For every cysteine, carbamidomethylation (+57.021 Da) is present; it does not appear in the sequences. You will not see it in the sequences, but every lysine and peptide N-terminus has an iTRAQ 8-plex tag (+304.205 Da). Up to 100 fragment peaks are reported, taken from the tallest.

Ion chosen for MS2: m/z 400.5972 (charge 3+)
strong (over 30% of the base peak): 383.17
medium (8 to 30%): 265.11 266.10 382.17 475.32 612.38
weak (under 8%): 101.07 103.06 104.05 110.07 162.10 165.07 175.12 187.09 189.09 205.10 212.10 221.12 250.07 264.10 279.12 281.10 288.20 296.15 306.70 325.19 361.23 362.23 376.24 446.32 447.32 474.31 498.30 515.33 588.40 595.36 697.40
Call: GLLPNILR
Reliability: high
Other contenders: none close
Modified residues: only the fixed ones
Error: -0.6 ppm
Backbone bonds with an ion: 6 of 7
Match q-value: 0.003
Measured neutral mass: 1198.770 Da
Fragment ions:
mz,ion
175.12,y(1)
288.20,y(2)
306.70,y(5)²⁺
325.19,LPN internal
362.23,b(1)
447.32,a(2)
475.32,b(2)
498.30,y(4)-NH3
515.33,y(4)
588.40,b(3)
595.36,y(5)-NH3
612.38,y(5)

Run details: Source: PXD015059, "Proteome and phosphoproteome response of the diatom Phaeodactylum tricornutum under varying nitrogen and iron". Derived from Phaeodactylum tricornutum. The sample: material: cells. The proteins underwent trypsin digestion. The spectra were recorded on LTQ Orbitrap Velos.